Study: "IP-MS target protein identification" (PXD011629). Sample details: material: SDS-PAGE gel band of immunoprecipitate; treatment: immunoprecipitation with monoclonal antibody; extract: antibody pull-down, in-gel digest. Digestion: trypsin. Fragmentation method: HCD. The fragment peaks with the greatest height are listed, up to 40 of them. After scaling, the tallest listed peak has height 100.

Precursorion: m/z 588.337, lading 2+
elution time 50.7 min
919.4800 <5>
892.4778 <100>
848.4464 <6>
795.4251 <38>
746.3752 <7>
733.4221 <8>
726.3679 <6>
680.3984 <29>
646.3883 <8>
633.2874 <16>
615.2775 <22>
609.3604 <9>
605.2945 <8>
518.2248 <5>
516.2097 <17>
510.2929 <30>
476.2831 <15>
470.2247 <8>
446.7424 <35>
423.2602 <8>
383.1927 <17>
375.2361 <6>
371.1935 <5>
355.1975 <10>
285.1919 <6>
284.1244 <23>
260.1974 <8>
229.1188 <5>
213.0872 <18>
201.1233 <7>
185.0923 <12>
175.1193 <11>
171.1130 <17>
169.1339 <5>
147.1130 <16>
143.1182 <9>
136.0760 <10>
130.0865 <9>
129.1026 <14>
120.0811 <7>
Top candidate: LGIPDAVSYIK (prob. 0.99)
PTMs: none | Chemical formula: C55H90N12O16 | Calculated monoisotopic mass: 1174.6598 Da | Source protein: E3 UFM1-protein ligase 1 (UFL1, O94874) | Protein positions: 275-285 | Species: Homo sapiens
Peak identities:
919.4800 <5> "unknown"
892.4778 <100> "y8"
848.4464 <6> "unknown"
795.4251 <38> "y7"
746.3752 <7> "unknown"
733.4221 <8> "unknown"
726.3679 <6> "unknown"
680.3984 <29> "y6"
646.3883 <8> "unknown"
633.2874 <16> "internal-PDAVSY"
615.2775 <22> "unknown"
609.3604 <9> "y5"
605.2945 <8> "unknown"
518.2248 <5> "unknown"
516.2097 <17> "unknown"
510.2929 <30> "y4"
476.2831 <15> "unknown"
470.2247 <8> "internal-PDAVS"
446.7424 <35> "y8²⁺"
423.2602 <8> "y3"
383.1927 <17> "internal-GIPD"
375.2361 <6> "unknown"
371.1935 <5> "unknown"
355.1975 <10> "unknown"
285.1919 <6> "unknown"
284.1244 <23> "internal-PDA"
260.1974 <8> "y2"
229.1188 <5> "unknown"
213.0872 <18> "internal-PD"
201.1233 <7> "unknown"
185.0923 <12> "internal-PD-CO"
175.1193 <11> "unknown"
171.1130 <17> "b2"
169.1339 <5> "unknown"
147.1130 <16> "y1"
143.1182 <9> "a2"
136.0760 <10> "imm. Y"
130.0865 <9> "y1-NH3"
129.1026 <14> "y1-H2O"
120.0811 <7> "unknown"
Probably mixed in: AAGLVSDLDADSGLTLSR [z=3] - y1 175.1193, y3 375.2361, y4 476.2831, y6 646.3883, y7 733.4221, y8 848.4464, y9 919.4800